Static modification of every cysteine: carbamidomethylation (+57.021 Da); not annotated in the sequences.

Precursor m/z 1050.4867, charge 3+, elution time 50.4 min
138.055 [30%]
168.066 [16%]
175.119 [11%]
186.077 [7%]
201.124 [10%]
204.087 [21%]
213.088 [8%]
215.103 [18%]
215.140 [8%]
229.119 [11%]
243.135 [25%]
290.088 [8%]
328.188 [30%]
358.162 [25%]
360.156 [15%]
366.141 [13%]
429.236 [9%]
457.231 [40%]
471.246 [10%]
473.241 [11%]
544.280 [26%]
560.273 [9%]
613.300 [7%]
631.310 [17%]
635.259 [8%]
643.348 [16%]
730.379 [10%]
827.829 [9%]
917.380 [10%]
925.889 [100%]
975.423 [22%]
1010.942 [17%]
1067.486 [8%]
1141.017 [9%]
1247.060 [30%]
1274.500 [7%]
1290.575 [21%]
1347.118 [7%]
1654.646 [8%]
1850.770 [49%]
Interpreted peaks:
175.119 y1 +R
635.259 y5
1274.500 y10
1654.646 y14
827.829 y14^2+
1850.770 y16 +PV
925.889 y16^2+
975.423 y17^2+ +V
1010.942 y18^2+ +A
1067.486 y19^2+ +L
1141.017 y20^2+ +F
1247.060 y22^2+ +PD
1290.575 y23^2+ +S
1347.118 y24^2+ +I
215.103 b2 +VD
328.188 b3 +L
457.231 b4 +E
917.380 y16-17^2+
429.236 a4
201.124 internal IS
213.088 internal PD
215.140 internal LE-28
229.119 internal DL
243.135 internal LE
358.162 internal DLE
360.156 internal PDF
471.246 internal DLEI
473.241 internal PDFL
544.280 internal PDFLA
643.348 internal PDFLAV
Likeliest peptide: VDLEISPDFLAVPVGGHENS[Formyl]HCICGNER
How sure: fairly high, 85%
Also possible: anything else [very low, 15%]
Modified residues: formylation on S20; Molecular formula: C133H205N39O46S2; Calculated mass: 3148.4342 Da; Precursor error: +1.3 ppm; Intensity explained: 81%; Cleavages seen: 14 of 27; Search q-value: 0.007; Source protein: Pregnancy zone protein (Pzp, Q61838); Protein's organism: Mus musculus

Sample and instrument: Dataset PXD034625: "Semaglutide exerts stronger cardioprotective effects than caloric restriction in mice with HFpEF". The sample originates from Mus musculus. Sample details: material: blood plasma. The sample was digested using trypsin. Fragmentation used: HCD.